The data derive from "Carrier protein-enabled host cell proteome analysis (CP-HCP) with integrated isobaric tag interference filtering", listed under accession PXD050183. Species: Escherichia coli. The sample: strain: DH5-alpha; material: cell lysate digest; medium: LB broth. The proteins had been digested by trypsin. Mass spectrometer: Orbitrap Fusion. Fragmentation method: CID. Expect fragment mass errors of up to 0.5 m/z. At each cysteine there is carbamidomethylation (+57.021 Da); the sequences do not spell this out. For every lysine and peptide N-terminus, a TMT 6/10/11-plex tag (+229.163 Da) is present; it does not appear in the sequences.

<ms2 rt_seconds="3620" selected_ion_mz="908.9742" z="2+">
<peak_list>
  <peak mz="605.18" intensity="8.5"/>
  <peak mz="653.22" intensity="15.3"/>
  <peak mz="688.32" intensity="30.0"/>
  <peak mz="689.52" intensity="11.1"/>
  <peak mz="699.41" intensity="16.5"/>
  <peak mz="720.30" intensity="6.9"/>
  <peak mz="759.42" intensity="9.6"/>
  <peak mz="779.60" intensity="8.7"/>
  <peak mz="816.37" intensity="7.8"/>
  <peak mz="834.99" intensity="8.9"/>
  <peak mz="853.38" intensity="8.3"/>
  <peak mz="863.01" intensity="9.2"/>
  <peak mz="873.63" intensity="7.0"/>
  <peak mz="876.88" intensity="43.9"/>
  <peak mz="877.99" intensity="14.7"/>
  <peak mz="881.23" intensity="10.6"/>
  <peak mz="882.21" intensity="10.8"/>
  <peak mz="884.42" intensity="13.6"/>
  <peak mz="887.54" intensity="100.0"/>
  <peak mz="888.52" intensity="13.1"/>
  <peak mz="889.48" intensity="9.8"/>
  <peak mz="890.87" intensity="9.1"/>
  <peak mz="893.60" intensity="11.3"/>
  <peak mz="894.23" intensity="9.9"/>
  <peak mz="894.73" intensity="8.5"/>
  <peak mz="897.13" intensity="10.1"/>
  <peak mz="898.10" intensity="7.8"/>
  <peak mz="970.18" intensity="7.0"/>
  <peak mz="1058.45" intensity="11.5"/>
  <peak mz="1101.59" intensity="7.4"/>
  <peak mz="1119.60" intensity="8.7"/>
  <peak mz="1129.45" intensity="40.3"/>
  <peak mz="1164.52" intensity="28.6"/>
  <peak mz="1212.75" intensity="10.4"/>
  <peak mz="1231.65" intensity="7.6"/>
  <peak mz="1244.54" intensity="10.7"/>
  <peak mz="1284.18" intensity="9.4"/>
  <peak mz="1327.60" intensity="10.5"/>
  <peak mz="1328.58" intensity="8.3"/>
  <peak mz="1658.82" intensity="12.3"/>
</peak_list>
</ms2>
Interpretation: ETIDAPQIDDLMAR
Confidence: 0.90
Calculated mass: 1815.9240 Da
Matched intensity: 24%
Cleavages seen: 6 of 13
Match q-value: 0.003
Organism: Escherichia coli
Measured neutral mass: 1815.934 Da
Specificity: one end was not made by the enzyme
Marked peaks:
| m/z | ion |
|---|---|
| 605.18 | y5 |
| 720.30 | y6 |
| 1058.45 | y9 |
| 1129.45 | y10 |
| 1244.54 | y11 |
| 688.32 | b4 |
| 759.42 | b5 |
| 1327.60 | b10 |
| 816.37 | y7-NH3 |
| 1328.58 | b10 iso1 |